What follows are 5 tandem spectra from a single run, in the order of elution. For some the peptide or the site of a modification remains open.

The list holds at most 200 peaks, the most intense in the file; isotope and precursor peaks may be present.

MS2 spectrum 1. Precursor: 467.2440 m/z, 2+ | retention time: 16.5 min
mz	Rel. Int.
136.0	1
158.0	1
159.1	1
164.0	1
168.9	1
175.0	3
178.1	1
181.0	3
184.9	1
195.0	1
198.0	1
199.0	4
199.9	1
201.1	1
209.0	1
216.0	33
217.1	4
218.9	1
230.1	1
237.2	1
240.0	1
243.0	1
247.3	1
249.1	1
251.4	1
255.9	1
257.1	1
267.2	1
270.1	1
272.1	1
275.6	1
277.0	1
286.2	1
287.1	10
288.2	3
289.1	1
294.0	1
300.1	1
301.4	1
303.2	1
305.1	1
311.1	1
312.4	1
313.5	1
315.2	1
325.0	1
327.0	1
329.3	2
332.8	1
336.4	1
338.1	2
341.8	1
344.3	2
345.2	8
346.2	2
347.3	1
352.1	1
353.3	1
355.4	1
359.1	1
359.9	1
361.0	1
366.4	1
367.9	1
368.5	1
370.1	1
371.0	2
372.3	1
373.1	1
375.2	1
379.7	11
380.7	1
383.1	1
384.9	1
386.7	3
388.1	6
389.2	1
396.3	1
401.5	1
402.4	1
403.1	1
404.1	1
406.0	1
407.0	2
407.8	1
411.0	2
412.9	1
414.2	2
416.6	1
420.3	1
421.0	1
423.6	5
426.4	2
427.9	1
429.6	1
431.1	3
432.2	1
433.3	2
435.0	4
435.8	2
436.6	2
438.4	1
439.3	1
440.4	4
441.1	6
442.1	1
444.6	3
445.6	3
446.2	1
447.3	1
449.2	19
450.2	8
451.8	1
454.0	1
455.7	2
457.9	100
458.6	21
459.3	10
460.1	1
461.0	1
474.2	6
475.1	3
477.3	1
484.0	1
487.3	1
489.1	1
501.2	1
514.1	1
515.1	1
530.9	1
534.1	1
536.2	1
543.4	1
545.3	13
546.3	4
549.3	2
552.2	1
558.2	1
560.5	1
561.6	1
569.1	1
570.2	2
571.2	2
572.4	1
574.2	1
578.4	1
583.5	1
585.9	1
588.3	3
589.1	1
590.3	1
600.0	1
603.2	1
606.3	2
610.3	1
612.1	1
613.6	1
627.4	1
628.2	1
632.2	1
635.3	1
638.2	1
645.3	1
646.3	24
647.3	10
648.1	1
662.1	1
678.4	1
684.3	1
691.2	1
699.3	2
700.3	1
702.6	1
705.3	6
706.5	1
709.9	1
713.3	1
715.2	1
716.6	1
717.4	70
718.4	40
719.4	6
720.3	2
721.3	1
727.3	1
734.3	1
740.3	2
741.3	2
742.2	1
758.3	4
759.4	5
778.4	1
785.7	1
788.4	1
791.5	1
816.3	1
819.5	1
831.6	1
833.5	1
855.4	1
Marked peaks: 175.0 y1, 288.2 y2, 345.2 y3, 474.2 y4, 545.3 y5, 646.3 y6, 717.4 y7, 216.0 b2, 287.1 b3, 388.1 b4, 459.3 b5, 588.3 b6, 758.3 b8, 699.3 y7-H2O, 199.0 b2-NH3, 441.1 b5-H2O, 570.2 b6-H2O, 740.3 b8-H2O, 457.9 p-H2O++, 458.6 p-NH3++, 389.2 b4 iso1, 442.1 b5-H2O iso1, 475.1 y4 iso1, 546.3 y5 iso1, 589.1 b6 iso1, 647.3 y6 iso1, 700.3 y7-H2O iso1, 718.4 y7 iso1
Rank 1: SQATAEGIR with an M+1 precursor
Conf.: near certain, 99%
Modified residues: none
Intensity explained: 64%
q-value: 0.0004

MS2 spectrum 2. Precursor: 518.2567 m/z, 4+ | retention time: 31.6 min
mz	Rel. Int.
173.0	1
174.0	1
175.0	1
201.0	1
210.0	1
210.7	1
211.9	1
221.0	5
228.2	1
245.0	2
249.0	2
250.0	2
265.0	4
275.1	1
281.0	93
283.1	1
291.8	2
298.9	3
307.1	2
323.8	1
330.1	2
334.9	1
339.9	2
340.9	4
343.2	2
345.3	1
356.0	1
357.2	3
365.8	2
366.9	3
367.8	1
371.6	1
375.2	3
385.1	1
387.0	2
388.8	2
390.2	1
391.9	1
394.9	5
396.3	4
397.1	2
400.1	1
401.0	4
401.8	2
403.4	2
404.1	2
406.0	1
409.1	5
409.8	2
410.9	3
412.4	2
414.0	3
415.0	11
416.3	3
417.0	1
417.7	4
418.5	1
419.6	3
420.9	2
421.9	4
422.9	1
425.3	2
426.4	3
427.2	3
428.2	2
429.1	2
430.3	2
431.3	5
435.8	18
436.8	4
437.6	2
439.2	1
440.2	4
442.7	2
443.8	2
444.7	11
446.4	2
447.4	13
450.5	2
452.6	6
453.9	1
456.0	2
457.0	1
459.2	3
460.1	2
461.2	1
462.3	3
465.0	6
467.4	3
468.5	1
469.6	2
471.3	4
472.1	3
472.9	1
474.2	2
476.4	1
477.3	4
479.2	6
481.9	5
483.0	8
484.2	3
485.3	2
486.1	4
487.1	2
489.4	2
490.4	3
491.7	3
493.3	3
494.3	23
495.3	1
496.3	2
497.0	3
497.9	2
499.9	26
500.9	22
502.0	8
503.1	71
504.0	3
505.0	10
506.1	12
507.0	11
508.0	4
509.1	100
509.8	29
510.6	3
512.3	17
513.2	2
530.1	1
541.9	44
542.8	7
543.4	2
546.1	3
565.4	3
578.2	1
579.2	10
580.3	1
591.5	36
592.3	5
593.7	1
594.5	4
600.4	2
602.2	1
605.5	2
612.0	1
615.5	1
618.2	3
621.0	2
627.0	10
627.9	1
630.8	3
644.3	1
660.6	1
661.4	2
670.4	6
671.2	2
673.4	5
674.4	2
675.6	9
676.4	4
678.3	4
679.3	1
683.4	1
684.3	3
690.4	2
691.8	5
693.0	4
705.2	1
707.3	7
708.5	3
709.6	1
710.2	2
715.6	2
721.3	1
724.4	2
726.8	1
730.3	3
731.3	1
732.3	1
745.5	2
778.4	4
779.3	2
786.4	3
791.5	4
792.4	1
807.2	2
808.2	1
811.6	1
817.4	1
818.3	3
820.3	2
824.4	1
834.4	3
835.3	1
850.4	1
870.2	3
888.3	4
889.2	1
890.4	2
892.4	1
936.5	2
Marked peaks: 541.9 y11++, 591.5 y12++, 627.0 y13++, 447.4 y14+++, 499.9 y16+++, 730.3 b7, 888.3 b9, 444.7 b9++, 494.3 b10++, 731.3 b7 iso1, 889.2 b9 iso1
Rank 1: DHFDGSASAVGRPSPSAPVSK with an M+1 precursor
Conf.: near certain, 99%
Modified residues: none
Intensity explained: 17%
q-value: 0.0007

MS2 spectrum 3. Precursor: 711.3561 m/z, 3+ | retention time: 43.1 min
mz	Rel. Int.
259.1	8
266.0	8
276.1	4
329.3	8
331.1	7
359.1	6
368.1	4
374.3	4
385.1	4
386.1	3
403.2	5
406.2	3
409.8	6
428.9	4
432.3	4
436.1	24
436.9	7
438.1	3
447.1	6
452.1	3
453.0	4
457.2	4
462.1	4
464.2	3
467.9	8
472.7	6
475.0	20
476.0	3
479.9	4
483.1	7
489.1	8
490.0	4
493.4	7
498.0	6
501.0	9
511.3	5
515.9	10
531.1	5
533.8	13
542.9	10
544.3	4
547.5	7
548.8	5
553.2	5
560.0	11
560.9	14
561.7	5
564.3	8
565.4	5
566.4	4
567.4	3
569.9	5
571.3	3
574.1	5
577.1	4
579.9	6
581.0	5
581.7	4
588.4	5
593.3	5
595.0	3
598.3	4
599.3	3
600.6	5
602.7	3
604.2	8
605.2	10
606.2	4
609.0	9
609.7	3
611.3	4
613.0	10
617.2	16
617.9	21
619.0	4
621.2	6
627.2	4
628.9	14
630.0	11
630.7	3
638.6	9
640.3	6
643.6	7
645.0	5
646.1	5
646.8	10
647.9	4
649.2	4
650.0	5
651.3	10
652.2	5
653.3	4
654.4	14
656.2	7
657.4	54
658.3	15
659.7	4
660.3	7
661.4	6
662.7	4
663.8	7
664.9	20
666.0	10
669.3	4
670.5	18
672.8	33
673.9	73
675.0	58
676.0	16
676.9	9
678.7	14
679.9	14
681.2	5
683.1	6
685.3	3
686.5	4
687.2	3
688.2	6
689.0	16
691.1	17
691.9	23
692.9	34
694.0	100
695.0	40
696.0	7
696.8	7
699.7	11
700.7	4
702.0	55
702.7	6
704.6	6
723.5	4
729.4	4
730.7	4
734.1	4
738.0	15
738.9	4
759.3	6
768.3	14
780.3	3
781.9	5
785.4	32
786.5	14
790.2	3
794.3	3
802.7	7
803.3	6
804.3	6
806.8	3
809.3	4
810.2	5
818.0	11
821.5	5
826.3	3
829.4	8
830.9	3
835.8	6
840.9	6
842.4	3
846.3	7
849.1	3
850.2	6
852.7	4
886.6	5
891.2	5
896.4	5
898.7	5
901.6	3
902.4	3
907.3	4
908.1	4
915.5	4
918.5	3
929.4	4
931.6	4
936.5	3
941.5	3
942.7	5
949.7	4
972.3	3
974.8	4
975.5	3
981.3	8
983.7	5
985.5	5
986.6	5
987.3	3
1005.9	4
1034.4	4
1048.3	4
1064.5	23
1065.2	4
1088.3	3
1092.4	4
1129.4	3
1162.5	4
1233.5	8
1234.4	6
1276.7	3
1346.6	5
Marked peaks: 657.4 y7, 329.3 y7++, 785.4 y8, 544.3 b5, 759.3 b7, 846.3 b8, 1034.4 b10, 1162.5 b11, 1233.5 b12, 617.2 b12++, 1346.6 b13, 673.9 b13++, 738.0 b14++, 768.3 y8-NH3, 654.4 b6-H2O, 664.9 b13-H2O++, 658.3 y7 iso1, 1234.4 b12 iso1
Rank 1: LDISDQSSTSQAIQPAPASSK with an M+1 precursor
Conf.: very likely, 90%
Modified residues: none
Intensity explained: 18%
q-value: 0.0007

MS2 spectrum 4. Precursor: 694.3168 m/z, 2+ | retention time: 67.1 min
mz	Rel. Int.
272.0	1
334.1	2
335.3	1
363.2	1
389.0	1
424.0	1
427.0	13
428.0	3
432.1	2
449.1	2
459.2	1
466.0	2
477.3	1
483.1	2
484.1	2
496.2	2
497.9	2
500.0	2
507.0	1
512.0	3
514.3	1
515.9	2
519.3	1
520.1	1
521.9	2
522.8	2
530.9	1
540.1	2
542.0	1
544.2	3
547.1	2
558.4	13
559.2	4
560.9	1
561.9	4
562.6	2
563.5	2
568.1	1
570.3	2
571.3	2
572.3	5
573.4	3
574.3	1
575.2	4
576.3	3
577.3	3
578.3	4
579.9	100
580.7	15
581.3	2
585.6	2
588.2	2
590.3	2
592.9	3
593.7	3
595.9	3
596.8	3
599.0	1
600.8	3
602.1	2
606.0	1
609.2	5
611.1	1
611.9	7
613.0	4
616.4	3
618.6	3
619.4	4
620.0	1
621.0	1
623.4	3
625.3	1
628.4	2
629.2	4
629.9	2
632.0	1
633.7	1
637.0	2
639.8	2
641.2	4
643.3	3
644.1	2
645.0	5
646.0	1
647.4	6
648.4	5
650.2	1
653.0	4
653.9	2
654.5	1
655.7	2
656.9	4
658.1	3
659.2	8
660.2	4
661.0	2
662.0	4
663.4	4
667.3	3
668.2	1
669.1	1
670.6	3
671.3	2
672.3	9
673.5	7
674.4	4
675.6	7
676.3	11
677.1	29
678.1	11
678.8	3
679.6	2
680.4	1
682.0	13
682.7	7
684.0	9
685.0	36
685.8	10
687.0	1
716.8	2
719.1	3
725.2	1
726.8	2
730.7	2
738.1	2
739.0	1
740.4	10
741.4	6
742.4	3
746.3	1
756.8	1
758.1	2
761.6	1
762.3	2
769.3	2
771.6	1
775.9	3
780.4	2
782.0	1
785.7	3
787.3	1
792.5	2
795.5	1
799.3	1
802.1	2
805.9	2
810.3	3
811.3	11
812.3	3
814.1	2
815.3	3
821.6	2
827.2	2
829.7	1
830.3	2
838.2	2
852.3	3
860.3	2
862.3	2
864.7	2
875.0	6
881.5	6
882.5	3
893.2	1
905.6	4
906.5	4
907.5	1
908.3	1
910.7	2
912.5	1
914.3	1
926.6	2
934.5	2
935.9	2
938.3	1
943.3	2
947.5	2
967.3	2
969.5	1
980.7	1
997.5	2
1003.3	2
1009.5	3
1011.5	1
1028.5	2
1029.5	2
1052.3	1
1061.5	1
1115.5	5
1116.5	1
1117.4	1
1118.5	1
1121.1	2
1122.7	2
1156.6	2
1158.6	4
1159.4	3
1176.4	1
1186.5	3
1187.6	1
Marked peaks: 1158.6 y9, 579.9 y9++, 641.2 b5, 623.4 b5-H2O, 685.0 p-H2O++, 1159.4 y9 iso1
Rank 1: DIPWETYM[Oxidation]STK with an M+1 precursor
Conf.: very likely, 85%
Modified residues: oxidation on M8
Intensity explained: 21%
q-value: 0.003

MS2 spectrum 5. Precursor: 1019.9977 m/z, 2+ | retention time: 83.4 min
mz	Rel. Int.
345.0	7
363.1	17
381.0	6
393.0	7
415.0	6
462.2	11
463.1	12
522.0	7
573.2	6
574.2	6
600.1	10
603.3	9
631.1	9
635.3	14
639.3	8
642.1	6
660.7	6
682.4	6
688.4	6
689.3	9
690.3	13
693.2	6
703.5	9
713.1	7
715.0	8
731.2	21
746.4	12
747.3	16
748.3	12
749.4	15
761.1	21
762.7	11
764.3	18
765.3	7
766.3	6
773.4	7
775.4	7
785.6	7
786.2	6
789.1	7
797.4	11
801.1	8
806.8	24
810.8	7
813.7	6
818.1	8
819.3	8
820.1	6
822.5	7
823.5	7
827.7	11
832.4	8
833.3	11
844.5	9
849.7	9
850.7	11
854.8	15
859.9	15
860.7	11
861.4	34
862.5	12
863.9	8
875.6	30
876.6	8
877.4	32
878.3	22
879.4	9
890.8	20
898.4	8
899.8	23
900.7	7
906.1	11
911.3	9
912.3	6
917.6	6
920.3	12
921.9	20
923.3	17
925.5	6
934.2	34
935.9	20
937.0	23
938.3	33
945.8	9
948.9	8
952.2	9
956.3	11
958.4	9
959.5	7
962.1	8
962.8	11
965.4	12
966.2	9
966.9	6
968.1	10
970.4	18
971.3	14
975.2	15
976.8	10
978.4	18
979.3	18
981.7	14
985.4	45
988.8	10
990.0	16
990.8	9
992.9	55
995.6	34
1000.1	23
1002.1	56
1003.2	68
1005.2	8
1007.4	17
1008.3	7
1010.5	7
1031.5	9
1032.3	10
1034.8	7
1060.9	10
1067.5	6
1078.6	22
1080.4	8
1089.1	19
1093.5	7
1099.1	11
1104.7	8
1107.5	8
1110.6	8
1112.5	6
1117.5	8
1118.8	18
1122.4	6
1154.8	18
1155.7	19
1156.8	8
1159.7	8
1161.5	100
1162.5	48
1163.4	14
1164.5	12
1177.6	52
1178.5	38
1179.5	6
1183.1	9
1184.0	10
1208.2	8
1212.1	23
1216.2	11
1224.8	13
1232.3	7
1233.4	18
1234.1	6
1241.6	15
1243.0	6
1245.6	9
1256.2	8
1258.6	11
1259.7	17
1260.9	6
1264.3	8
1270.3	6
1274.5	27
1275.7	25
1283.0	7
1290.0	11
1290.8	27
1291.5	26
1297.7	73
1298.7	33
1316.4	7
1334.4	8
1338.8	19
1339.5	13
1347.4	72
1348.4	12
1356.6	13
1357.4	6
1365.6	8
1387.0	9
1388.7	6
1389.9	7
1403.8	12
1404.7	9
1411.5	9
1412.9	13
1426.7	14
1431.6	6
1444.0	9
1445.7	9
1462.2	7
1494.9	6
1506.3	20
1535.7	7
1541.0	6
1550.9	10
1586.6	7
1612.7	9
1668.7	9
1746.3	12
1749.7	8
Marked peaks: 603.3 y5, 690.3 y6, 819.3 y7, 1080.4 y9, 1177.6 y10, 1290.8 y11, 1403.8 y12, 635.3 b5, 861.4 b7, 958.4 b8, 731.2 b6-NH3, 844.5 b7-NH3, 862.5 b7 iso1, 1178.5 y10 iso1, 1404.7 y12 iso1
Rank 1: LENFMILPNM[Oxidation]ESIDDIK with an M+1 precursor
Conf.: long shot, 30%
Alternative assignments: LENFM[Oxidation]ILPNMESIDDIK with an M+1 precursor, long shot, 20%

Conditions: Only two runs are present: one labelled as a control and one labelled 'PDSSalt', probably a salt treatment or a different sample type. Proteolytic enzyme: trypsin. The spectra were recorded with CID fragmentation. Fragment m/z values are accurate only to about 0.5.